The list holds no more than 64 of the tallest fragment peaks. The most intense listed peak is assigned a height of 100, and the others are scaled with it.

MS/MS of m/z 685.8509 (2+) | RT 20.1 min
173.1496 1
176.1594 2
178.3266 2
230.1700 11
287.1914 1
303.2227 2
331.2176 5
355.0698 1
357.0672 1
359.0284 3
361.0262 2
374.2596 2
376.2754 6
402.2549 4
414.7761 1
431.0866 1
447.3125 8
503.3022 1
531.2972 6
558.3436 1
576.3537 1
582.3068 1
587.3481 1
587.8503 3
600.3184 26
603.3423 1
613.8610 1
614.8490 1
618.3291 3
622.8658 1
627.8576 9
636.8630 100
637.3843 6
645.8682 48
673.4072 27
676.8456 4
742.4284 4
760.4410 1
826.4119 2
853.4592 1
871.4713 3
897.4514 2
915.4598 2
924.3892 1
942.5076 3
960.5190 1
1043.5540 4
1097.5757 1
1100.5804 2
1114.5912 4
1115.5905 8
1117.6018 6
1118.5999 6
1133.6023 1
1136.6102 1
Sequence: [TMT6plex]-TAES[Phospho]PEAK[TMT6plex]
Certainty: 99%
Close rivals: none
PTMs: a TMT 6/10/11-plex tag on the N-terminus, phosphorylation on S4 and a TMT 6/10/11-plex tag on K8
Formula: C50[13C]8H98N11[15N]2O22P
Monoisotopic mass: 1369.6896 Da
Intensity explained: 63%
Cleavages seen: 7 of 7
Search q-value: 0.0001
Precursor neutral mass: 1369.687 Da
Residues whose order the peaks leave open: none
Peak assignments:
376.2754	y1
447.3125	y2
576.3537	y3
673.4072	y4
331.2176	b1
402.2549	b2
531.2972	b3
924.3892	b6
558.3436	y3-H2O
742.4284	y5-H3PO4
871.4713	y6-H3PO4
942.5076	y7-H3PO4
600.3184	b4-H3PO4
826.4119	b6-H3PO4
897.4514	b7-H3PO4
303.2227	a1
374.2596	a2
503.3022	a3
636.8630	prec-H3PO4 2+
676.8456	prec-H2O 2+
230.1700	cleaved tag

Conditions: Sample from Mus musculus. Recorded for this sample: strain: C57BL/6J; material: quadriceps muscle; extract: TiO2 phosphopeptide enrichment (acetyl-lysine flow-through); sex: male; mixed groups: young, aged, aged + Corylin, pooled reference. Proteolysis: trypsin. Analysis was carried out on Orbitrap Fusion Lumos.